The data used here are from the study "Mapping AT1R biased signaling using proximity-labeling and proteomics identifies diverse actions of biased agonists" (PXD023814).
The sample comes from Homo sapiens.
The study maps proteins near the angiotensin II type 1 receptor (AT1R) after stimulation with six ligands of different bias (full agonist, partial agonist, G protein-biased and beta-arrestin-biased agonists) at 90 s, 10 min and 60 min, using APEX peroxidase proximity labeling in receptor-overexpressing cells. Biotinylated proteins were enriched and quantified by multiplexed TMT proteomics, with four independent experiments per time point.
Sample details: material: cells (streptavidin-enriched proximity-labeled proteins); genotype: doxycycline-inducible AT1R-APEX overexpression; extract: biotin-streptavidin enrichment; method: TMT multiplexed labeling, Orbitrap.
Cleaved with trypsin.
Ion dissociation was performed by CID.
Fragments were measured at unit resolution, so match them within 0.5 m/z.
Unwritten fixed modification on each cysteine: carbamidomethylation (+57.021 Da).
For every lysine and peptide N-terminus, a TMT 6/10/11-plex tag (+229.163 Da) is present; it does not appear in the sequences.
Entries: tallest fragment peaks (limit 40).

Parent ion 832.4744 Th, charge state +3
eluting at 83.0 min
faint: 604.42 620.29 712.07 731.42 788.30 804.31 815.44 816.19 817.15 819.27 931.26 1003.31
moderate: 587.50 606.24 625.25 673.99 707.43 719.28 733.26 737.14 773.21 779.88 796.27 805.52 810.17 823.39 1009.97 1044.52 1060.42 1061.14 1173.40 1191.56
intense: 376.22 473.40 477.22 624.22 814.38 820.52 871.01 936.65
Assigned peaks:
376.22,y1 +K
477.22,y2 +T
624.22,y3 +F
737.14,y4 +L
817.15,b5
1003.31,b6 +W
1173.40,b8 +AV
779.88,b12²⁺
823.39,b13²⁺ +S
936.65,b15²⁺ +LL
1009.97,b16²⁺ +F
1060.42,b17²⁺ +T
606.24,y3-H2O
719.28,y4-H2O
814.38,b13-H2O²⁺
871.01,b14-H2O²⁺
Rank 1: NWLSSWAVLQGSSLLFTK
Match probability: 0.90
PTMs: only the fixed ones
Formula: C112[13C]8H185N25[15N]2O30
Monoisotopic mass: 2494.3990 Da
Precursor error: +1.0 ppm
Matched intensity: 58%
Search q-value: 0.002
Observed mass: 2494.401 Da